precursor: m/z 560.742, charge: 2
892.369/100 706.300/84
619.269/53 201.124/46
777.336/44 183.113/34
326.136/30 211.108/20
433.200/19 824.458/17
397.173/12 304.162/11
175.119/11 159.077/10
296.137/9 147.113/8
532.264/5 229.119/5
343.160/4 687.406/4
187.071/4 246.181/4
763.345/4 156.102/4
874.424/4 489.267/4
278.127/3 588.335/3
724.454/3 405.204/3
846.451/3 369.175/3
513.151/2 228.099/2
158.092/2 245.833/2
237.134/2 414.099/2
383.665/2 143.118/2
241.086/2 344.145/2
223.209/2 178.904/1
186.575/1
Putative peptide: EVDASGEEER (prob. 99%)
Calculated mass: 1119.4680 Da
Explained intensity: 77%
Bonds covered: 7 of 9
Precursor neutral mass: 1119.469 Da
Explained peaks: 892.369 [y8]; 706.300 [y6]; 619.269 [y5]; 201.124 [a2]; 777.336 [y7]; 326.136 [b3-H2O]; 211.108 [b2-H2O]; 433.200 [y3]; 397.173 [b4-H2O]; 304.162 [y2]; 175.119 [y1]; 159.077 [int AS]; 229.119 [b2]; 187.071 [int DA]; 158.092 [y1-NH3]; 344.145 [b3]

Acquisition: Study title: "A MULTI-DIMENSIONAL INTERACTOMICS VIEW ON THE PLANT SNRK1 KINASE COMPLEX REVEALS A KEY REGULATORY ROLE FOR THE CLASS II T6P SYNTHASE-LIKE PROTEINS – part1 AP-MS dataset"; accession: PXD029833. Derived from Arabidopsis thaliana. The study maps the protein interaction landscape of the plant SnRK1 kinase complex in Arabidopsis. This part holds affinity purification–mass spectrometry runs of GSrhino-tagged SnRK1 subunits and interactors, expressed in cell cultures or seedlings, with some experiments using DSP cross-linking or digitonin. Protease: trypsin.